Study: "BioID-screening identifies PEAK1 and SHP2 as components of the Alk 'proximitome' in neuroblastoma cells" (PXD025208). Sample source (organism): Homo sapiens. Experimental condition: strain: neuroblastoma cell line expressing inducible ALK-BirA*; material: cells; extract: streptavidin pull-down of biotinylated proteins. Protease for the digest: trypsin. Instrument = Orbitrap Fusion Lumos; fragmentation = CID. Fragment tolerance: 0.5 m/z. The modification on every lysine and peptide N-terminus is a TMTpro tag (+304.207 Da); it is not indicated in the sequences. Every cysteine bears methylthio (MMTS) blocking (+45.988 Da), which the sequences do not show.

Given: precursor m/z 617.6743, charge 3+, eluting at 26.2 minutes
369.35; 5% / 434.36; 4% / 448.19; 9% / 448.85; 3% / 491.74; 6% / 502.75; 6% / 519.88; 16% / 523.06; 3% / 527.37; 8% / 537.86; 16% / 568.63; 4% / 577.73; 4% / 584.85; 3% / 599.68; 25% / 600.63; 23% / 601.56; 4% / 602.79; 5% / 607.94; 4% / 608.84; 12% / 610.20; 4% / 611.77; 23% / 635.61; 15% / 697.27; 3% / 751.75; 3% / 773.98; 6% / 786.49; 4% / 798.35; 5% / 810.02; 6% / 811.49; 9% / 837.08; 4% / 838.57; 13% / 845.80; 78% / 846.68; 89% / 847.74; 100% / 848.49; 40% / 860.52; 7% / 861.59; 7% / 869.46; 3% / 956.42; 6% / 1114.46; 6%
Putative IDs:
#1 KSASATSSSSSSR (0.90)
Chemical formula: C62[13C]14H133N19[15N]4O29
Theoretical neutral mass: 1849.9991 Da
Precursor mass error: +1.1 ppm
Protein: Cyclin-dependent kinase 13 (CDK13, Q14004)
Taxon: Homo sapiens
Order not shown by the fragments: S2-A3, S9-R13
Peak annotations: 369.35 b1²⁺ | 448.19 b3²⁺ | 523.06 y5 | 527.37 b5²⁺ | 610.20 y6 | 611.77 p-H2O³⁺ | 697.27 y7 | 798.35 y8 | 869.46 y9 | 956.42 y10 | 1114.46 y12